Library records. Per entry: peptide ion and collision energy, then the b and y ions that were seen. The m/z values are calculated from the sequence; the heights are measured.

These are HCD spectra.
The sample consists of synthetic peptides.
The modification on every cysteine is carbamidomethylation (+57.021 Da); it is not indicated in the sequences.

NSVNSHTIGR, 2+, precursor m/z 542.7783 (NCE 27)
175.119 5 y1
202.082 34 b2
232.140 21 y2
292.169 4 y5(2+)
301.151 31 b3
335.685 2 y6(2+)
345.224 11 y3
392.707 19 y7(2+)
415.194 6 b4
442.241 58 y8(2+)
446.272 22 y4
485.757 45 y9(2+)
502.226 5 b5
583.331 28 y5
639.284 7 b6
670.363 35 y6
740.332 7 b7
784.406 100 y7
853.416 6 b8
883.474 29 y8
910.438 3 b9
970.506 6 y9

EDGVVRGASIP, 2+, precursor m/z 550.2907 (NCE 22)
116.071 100 y1
229.155 4 y2
245.077 3 b2
302.098 1 b3
401.167 3 b4
436.217 8 b9(2+)
492.759 14 b10(2+)
600.346 2 y6
656.336 1 b6
699.415 6 y7
784.395 2 b8
855.505 4 y9
871.427 14 b9
984.511 81 b10

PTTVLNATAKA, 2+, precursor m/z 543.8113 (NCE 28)
199.108 56 b2
218.150 19 y2
289.187 6 y3
300.155 15 b3
390.235 14 y4
399.224 18 b4
461.272 10 y5
499.287 6 b10(2+)
512.308 9 b5
575.315 25 y6
626.351 2 b6
688.399 53 y7
697.388 6 b7
787.467 30 y8
798.436 2 b8
869.473 2 b9
888.515 100 y9
989.563 51 y10

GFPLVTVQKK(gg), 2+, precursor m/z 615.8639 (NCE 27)
205.097 2 b2
261.156 3 y1
302.150 8 b3
389.251 5 y2
415.234 6 b4
513.819 100 y8(2+)
517.309 7 y3
587.353 5 y9(2+)
615.350 6 b6
616.378 15 y4
717.425 35 y5
816.494 25 y6
929.578 6 y7
1026.631 8 y8

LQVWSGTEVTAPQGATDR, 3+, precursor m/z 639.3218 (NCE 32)
175.119 33 y1
242.150 60 b2
290.146 3 y2
324.159 1 y6(2+)
341.218 20 b3
372.685 69 y7(2+)
391.194 5 y3
408.204 7 y8(2+)
462.231 4 y4
519.252 36 y5
527.298 6 b4
614.330 4 b5
647.311 15 y6
671.351 4 b6
744.363 100 y7
772.399 5 b7
788.374 2 y15(2+)
815.401 18 y8
901.441 15 b8
916.448 22 y9
1000.510 3 b9
1015.517 4 y10
1144.559 1 y11
1245.607 1 y12
1389.661 2 y14

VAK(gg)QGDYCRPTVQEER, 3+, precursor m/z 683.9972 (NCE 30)
171.113 7 b2
175.119 5 y1
304.162 12 y2
413.251 22 b3
507.770 3 y8(2+)
541.309 4 b4
561.263 2 y4
587.785 4 y9(2+)
596.780 5 b9(2+)
645.306 3 b10(2+)
660.331 1 y5
669.317 27 y10(2+)
713.358 2 b6
726.830 6 y11(2+)
755.341 86 y12(2+)
819.370 100 y13(2+)
858.432 7 y7
940.439 43 y14(2+)
975.958 22 y15(2+)

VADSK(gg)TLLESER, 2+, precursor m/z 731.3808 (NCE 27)
171.113 13 b2
175.119 9 y1
286.140 13 b3
304.162 5 y2
373.172 6 b4
391.194 31 y3
520.236 49 y4
536.288 1 b9(2+)
545.299 11 y8(2+)
579.804 7 b10(2+)
588.815 28 y9(2+)
615.310 18 b5
633.320 51 y5
646.328 46 y10(2+)
681.847 29 y11(2+)
716.357 10 b6
746.404 43 y6
829.441 16 b7
847.452 100 y7
942.525 13 b8
1071.568 10 b9
1089.590 20 y8
1158.600 3 b10
1176.622 18 y9
1287.643 1 b11
1291.649 21 y10
1362.686 5 y11

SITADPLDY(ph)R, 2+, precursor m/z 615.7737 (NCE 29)
175.119 5 y1
201.123 27 b2
302.171 12 b3
372.160 12 y5(2+)
418.149 14 y2
429.673 8 y6(2+)
488.235 3 b5
515.716 6 y8(2+)
533.176 4 y3
646.260 4 y4
743.312 100 y5
858.339 28 y6
929.376 20 y7
1030.424 38 y8

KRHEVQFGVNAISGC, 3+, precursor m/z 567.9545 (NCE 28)
179.048 95 y1
236.070 59 y2
323.102 43 y3
436.186 2 y4
463.254 3 b7(2+)
491.764 4 b8(2+)
541.299 9 b9(2+)
551.305 2 b4
598.320 28 b10(2+)
633.839 100 b11(2+)
650.373 3 b5
690.381 47 b12(2+)
733.897 23 b13(2+)
762.408 12 b14(2+)
778.432 3 b6
925.500 2 b7
1081.590 2 b9
1266.670 2 b11